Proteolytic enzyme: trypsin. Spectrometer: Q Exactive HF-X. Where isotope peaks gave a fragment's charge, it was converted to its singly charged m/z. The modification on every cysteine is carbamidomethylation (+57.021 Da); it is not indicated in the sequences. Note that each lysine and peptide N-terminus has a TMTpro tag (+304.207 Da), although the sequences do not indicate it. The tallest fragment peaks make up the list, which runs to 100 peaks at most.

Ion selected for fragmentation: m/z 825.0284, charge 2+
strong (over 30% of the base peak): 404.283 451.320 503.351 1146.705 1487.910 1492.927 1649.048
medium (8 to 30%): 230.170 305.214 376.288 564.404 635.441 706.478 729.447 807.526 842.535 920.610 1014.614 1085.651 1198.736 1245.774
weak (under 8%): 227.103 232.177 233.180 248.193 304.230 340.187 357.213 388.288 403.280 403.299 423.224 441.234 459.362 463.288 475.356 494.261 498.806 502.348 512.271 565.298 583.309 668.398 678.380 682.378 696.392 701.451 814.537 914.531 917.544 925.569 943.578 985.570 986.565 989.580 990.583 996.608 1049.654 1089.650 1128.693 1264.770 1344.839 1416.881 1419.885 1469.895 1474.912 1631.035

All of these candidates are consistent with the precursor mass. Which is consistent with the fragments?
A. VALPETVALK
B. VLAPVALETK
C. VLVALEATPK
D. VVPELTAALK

The answer is D, VVPELTAALK. b and y ions matched to peaks: 8 for A, 4 for B, 4 for C and 17 for D.

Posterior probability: 99%
Assigned peaks:
| m/z | ion |
|---|---|
| 1649.048 | prec |
| 503.351 | b2 |
| 404.283 | b1 |
| 1146.705 | y8 |
| 451.320 | y1 |
| 635.441 | y3 |
| 564.404 | y2 |
| 376.288 | a1 |
| 1245.774 | y9 |
| 807.526 | y5 |
| 1085.651 | b8 |
| 706.478 | y4 |
| 305.214 | tag ion |
| 729.447 | b4 |
| 920.610 | y6 |
| 1014.614 | b7 |
| 1198.736 | b9 |
| 842.535 | b5 |
| 475.356 | a2 |
| 943.578 | b6 |
| 583.309 | int PELTAA |
| 340.187 | int PEL |
| 227.103 | int PE |
| 1128.693 | y8-18 |
| 1049.654 | y7 |
| 996.608 | b7-18 |
| 441.234 | int PELT |
| 814.537 | a5 |
| 512.271 | int PELTA |
| 701.451 | a4 |
| 357.213 | int LTAA |
| 925.569 | b6-18 |